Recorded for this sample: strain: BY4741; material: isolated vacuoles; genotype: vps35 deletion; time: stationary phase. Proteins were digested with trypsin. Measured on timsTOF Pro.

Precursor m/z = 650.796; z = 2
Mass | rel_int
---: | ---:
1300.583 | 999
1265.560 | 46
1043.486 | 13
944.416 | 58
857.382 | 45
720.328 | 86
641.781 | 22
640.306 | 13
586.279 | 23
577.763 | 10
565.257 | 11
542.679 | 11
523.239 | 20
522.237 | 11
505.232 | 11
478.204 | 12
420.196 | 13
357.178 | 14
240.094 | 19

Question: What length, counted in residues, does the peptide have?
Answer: 12 amino acid residues.

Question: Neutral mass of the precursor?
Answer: Neutral mass: 1299.577 Da; formula: (m/z − 1.00728) × 2.

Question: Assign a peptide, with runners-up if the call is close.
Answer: (ac)-SQVSHSQEGSGR [0.99]

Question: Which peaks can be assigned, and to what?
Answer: 505.232 y5, 720.328 y7, 857.382 y8, 944.416 y9, 1043.486 y10, 522.237 y10++, 586.279 y11++, 357.178 b3, 420.196 y8-H2O++, 577.763 y11-NH3++, 240.094 b2-H2O, 641.781 p-H2O++, 1300.583 p

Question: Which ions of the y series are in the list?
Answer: y5, y7, y8, y9, y10 and y11.